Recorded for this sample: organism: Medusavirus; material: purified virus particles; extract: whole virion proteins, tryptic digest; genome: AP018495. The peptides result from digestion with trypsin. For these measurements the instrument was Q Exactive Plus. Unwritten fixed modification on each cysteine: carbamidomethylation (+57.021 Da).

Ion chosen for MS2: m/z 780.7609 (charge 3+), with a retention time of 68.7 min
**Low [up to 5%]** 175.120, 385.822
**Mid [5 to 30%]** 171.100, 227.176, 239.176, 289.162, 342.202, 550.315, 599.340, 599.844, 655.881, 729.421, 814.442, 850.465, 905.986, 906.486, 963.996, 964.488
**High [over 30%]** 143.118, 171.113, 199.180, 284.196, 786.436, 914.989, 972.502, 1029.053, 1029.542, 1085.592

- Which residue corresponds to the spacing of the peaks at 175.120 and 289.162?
  Delta = 114.042; match: asparagine (N) (residue mass 114.043).

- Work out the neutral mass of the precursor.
  It comes to 2339.261 Da, via (m/z − 1.00728) × 3.

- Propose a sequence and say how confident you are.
  1. AVLLDEQNFIVQRPSVLENR [0.99]

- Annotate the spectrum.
  y1 175.120, y2 289.162, y7 814.442, y10 2+ 599.340, y11 2+ 655.881, y12 2+ 729.421, y13 2+ 786.436, y14 2+ 850.465, y15 2+ 914.989, y16 2+ 972.502, y17 2+ 1029.053, y18 2+ 1085.592, b2 171.113, b3 284.196, y15-H2O 2+ 905.986, y16-NH3 2+ 963.996, a2 143.118, int. LL-CO 199.180, int. LL 227.176, int. LLD 342.202, y10 2+ 13C 599.844, y15-H2O 2+ 13C 906.486

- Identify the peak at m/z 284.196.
  It is b3 at m/z 284.196: the first 3 residues (AVL), charge 1+.

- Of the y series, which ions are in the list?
  y1, y2, y7, y10, y11, y12, y13, y14, y15, y16, y17 and y18.

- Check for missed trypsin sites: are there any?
  It has none.

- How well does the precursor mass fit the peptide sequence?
  The theoretical m/z is 780.7605, which gives an error of +0.5 ppm.